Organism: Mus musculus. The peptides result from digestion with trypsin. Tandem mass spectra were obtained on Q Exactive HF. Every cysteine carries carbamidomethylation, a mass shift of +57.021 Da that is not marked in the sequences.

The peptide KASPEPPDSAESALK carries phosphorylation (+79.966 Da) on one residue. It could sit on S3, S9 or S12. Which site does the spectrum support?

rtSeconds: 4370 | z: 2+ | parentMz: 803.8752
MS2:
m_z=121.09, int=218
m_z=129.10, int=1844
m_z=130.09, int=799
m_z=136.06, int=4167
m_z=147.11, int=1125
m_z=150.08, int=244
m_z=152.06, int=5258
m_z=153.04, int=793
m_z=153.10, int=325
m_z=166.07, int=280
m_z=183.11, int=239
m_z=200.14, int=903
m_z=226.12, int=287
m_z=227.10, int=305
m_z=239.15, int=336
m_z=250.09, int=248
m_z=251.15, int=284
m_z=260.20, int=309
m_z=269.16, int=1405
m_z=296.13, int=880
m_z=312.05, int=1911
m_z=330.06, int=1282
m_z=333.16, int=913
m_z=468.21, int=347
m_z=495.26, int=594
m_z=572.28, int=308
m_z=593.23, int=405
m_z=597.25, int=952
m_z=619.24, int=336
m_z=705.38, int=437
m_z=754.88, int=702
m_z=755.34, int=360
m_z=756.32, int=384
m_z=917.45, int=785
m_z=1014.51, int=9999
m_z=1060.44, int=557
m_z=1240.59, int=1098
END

The modification is placed on S3, which gives KAS(ph)PEPPDSAESALK. Looking at y9 at 917.45, y10 at 1014.51 and y12 at 1240.59, the match is with S3, not with S9. y9 at 917.45, y10 at 1014.51 and y12 at 1240.59: consistent with S3, not with S12.

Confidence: almost certain
Marked peaks:
y10	1014.51
y1-H2O	129.10
b3-H3PO4	269.16
y1	147.11
y12	1240.59
internal PPDSAE	597.25
b2	200.14
y1-NH3	130.09
y9	917.45
precursor-H3PO4++	754.88
b5-H3PO4	495.26
b10	1060.44
y7	705.38
b5	593.23
internal PPDSA	468.21
y2	260.20
y11++	572.28
internal PE	227.10
b2-NH3	183.11